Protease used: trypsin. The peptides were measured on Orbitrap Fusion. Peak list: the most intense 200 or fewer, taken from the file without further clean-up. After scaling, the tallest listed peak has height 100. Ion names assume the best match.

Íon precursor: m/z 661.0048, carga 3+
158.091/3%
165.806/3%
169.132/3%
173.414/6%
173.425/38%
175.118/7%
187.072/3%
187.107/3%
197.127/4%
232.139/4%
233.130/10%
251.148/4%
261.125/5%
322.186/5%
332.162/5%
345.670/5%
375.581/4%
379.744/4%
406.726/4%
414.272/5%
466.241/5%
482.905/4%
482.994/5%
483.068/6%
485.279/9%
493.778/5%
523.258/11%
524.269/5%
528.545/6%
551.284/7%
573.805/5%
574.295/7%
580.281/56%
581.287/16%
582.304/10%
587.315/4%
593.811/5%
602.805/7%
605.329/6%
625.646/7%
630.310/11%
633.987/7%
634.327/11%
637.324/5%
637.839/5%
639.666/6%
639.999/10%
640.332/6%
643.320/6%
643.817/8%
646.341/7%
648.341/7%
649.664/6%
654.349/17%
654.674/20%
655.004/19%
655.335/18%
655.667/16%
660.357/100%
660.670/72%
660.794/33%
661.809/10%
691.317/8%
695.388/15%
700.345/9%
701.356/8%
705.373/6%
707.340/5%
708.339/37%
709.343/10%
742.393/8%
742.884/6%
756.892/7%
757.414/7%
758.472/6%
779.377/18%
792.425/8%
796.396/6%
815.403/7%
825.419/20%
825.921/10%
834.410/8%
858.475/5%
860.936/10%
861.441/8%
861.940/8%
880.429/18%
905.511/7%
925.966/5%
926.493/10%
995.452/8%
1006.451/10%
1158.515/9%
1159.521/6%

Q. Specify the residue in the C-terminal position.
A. Arginine (R).

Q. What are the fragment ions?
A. 175.118 y1 +R, 232.139 y2 +G, 466.241 y4 +YA, 523.258 y5 +G, 580.281 y6 +G, 708.339 y7 +Q, 779.377 y8 +A, 880.429 y9 +T, 995.452 y10 +D, 1158.515 y11 +Y, 700.345 y13(2+) +LK, 756.892 y14(2+) +L, 825.419 y15(2+) +H, 860.936 y16(2+) +A, 574.295 y16(3+), 261.125 b2 +M[+15.9949]L, 332.162 b3 +A, 582.304 b5 +HL, 695.388 b6 +L, 493.778 b8(2+) +KY, 551.284 b9(2+) +D, 637.324 b11(2+) +TA, 158.091 y1-17, 691.317 y7-17, 197.127 b2-64, 233.130 a2, 639.666 prec-64(3+), 251.148 HL internal, 322.186 LAH internal, 581.287 y6 M+1, 639.999 prec-64(3+) M+1, 640.332 prec-64(3+) M+2, 709.343 y7 M+1, 825.921 y15(2+) M+1, 861.441 y16(2+) M+1, 861.940 y16(2+) M+2, 1159.521 y11 M+1

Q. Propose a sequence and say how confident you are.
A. M[+15.9949]LAHLLKYDTAQGGYAGR
Confidence in the match: 99%